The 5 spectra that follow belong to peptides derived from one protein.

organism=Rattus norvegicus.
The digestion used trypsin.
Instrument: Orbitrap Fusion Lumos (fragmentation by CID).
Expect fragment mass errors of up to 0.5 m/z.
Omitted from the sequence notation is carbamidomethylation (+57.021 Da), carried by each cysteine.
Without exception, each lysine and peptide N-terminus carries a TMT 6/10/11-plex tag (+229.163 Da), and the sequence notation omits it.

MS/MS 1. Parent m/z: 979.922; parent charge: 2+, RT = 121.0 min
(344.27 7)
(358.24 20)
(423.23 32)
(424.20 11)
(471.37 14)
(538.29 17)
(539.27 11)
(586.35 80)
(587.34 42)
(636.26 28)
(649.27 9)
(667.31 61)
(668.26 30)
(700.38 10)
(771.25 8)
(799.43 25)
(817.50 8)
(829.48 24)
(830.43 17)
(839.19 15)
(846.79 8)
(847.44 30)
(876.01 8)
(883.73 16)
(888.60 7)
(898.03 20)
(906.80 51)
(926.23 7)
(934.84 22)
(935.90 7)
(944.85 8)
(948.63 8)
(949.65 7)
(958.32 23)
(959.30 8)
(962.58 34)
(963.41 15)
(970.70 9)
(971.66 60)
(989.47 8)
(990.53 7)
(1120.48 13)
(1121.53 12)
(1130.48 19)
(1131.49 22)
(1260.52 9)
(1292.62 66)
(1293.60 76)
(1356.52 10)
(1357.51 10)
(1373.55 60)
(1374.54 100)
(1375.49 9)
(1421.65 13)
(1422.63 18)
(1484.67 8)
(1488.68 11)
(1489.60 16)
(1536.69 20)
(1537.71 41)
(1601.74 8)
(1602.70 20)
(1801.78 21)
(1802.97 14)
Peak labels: y3 +RTF = 423.23 | y4 +D = 538.29 | y5 +E = 667.31 | y9 = 1130.48 | y11 +NE = 1373.55 | y12 +D = 1488.68 | y13 +I = 1601.74 | b1 +Q = 358.24 | b2 +I = 471.37 | b3 +D = 586.35 | b4 +N = 700.38 | b5 +E = 829.48 | b6 +C = 989.47 | b7 +M = 1120.48 | b9 +GD = 1292.62 | b10 +E = 1421.65 | b11 +D = 1536.69 | y5-H2O = 649.27 | y11-NH3 = 1356.52 | b13-H2O(2+) = 888.60 | y3 13C = 424.20 | y5 13C = 668.26 | y11-NH3 13C = 1357.51
Possible identities:
1) QIDNECMGDEDRTF | 99%

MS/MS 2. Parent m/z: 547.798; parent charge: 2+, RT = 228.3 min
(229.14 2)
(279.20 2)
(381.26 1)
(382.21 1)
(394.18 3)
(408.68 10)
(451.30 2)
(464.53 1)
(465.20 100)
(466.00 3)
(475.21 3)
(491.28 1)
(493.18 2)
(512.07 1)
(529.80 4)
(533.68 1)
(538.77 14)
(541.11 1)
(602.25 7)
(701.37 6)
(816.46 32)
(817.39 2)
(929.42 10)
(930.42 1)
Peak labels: y2 +LF = 279.20 | y3 +D = 394.18 | y4 +V = 493.18 | b4 = 602.25 | b5 +V = 701.37 | b6 +D = 816.46 | b7 +L = 929.42 | precursor-H2O(2+) = 538.77 | b6 13C = 817.39 | b7 13C = 930.42
Possible identities:
1) ADSVVDLF | 99%

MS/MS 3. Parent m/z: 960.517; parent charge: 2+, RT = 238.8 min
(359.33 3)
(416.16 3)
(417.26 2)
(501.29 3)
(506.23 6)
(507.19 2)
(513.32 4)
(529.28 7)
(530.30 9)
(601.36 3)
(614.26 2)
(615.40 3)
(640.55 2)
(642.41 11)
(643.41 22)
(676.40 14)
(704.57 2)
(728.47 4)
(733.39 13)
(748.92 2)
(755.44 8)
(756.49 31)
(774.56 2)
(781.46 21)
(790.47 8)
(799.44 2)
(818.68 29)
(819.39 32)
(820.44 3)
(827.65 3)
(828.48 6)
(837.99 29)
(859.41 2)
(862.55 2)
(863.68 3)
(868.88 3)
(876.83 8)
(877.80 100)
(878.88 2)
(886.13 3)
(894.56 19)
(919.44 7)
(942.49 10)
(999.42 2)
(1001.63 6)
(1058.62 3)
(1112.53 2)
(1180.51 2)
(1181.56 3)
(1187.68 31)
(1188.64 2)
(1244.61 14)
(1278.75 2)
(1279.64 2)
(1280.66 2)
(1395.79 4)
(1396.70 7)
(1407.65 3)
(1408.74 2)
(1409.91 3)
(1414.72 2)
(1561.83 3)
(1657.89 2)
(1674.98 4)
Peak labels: y3 +ILN = 359.33 | y6 +PNY = 733.39 | y8 +GE = 919.44 | y11 +PDL = 1244.61 | y12 +Y = 1407.65 | b3 +VAL = 513.32 | b4 +Y = 676.40 | b7 +PDL = 1001.63 | b8 +G = 1058.62 | b9 +E = 1187.68 | b12 +PNY = 1561.83 | b13 +I = 1674.98 | b5-H2O = 755.44 | b5-NH3 = 756.49 | b13-NH3 = 1657.89 | b9 13C = 1188.64 | y12 13C = 1408.74
Possible identities:
1) VALYPDLGEPNYILN | 99%

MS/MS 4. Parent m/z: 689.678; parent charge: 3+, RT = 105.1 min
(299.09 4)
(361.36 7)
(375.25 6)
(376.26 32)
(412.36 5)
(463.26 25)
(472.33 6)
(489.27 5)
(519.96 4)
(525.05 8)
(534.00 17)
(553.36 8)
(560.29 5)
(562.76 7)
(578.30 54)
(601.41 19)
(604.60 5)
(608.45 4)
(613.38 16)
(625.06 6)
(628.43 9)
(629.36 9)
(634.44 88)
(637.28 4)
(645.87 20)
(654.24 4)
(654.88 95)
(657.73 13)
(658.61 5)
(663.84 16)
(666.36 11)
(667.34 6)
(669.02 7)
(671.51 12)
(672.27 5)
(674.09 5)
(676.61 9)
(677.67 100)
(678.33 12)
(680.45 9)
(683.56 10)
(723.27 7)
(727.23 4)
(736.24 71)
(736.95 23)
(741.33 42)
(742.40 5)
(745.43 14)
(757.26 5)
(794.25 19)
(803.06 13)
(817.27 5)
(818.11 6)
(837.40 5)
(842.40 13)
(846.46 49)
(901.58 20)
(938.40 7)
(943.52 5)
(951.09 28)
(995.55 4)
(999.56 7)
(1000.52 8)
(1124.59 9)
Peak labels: y1 +K = 376.26 | y2 +S = 463.26 | y3 +D = 578.30 | y4 +Y = 741.33 | y5 +T = 842.40 | y6 +T = 943.52 | y6(2+) = 472.33 | y10(2+) = 637.28 | b4 = 666.36 | b7 +QGS = 938.40 | b8 +G = 995.55 | b9 +E = 1124.59 | b9(2+) = 562.76 | b10(2+) +T = 613.38 | b11(2+) +T = 663.84 | b12(2+) +Y = 745.43 | b13(2+) +D = 803.06 | b14(2+) +S = 846.46 | y3-H2O = 560.29 | y4-H2O = 723.27 | y10-H2O(2+) = 628.43 | b8-H2O(2+) = 489.27 | b11-H2O(2+) = 654.88 | b12-H2O(2+) = 736.24 | b14-H2O(2+) = 837.40 | b4 13C = 667.34 | y4 13C = 742.40
Possible identities:
1) SYSVQGSGETTYDSK | 99%

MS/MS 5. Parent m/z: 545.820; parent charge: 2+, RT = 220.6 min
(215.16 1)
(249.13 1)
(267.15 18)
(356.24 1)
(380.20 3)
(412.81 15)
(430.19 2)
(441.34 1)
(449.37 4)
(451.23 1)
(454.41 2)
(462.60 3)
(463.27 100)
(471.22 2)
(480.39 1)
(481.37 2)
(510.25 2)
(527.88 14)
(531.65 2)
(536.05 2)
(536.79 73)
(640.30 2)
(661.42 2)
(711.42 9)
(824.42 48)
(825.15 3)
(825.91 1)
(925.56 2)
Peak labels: y2 +TF = 267.15 | y3 +L = 380.20 | b2 +AE = 430.19 | b5 +PLA = 711.42 | b6 +L = 824.42 | b7 +T = 925.56 | precursor-H2O(2+) = 536.79
Possible identities:
1) AEPLALTF | 99%

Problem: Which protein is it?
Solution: Apolipoprotein B-100 (Apob, Q7TMA5).